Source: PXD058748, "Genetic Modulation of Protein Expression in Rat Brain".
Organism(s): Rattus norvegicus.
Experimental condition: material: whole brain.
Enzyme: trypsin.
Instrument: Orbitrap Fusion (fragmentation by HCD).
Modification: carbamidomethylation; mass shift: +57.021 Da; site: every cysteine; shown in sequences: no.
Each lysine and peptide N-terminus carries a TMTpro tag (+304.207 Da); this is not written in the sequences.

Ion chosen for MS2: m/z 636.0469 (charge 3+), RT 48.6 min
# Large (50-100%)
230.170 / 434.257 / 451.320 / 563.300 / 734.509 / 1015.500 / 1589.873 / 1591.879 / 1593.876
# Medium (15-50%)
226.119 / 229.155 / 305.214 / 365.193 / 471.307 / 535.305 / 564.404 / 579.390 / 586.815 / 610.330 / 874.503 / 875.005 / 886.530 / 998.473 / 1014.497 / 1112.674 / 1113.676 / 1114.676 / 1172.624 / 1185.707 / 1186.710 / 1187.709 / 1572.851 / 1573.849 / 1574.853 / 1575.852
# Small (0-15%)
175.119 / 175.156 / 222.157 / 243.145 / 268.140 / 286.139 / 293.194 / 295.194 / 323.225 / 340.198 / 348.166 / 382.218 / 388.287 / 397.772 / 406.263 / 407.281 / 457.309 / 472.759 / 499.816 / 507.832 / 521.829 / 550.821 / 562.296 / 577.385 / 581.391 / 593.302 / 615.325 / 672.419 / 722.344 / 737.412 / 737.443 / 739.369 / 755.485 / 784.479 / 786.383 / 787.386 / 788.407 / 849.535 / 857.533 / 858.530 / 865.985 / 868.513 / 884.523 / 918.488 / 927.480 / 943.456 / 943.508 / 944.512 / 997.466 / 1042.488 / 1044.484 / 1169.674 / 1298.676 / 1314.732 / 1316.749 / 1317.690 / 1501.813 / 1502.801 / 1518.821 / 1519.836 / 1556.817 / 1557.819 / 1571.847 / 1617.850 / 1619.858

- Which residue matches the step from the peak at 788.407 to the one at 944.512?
  With a residue mass of 156.101, arginine (R) matches the gap of 156.105.

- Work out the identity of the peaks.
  [(451.320, "y1+ +K"), (564.404, "y2+ +L"), (734.509, "y4+ +GL"), (849.535, "y5+ +D"), (672.419, "y9++"), (434.257, "b1+ +E"), (563.300, "b2+ +E"), (788.407, "b4+ +PQ"), (944.512, "b5+ +R"), (472.759, "b5++"), (1172.624, "b7+ +LD"), (586.815, "b7++"), (615.325, "b8++ +G"), (927.480, "b5-NH3+"), (406.263, "a1+"), (535.305, "a2+"), (286.139, "int(LDG)"), (382.218, "int(PQR)"), (610.330, "int(PQRLD)"), (305.214, "whole tag")]

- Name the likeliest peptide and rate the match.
  1. EEPQRLDGLLK (99%)

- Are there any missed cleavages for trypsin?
  1, C-terminal to R5.

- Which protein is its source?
  SRC kinase signaling inhibitor 1 (Srcin1, Q9QXY2), residues 837 to 847.

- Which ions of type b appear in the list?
  b1, b2, b4, b5, b7 and b8.

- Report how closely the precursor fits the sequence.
  The mass error is +0.4 ppm, as the calculated m/z is 636.0466.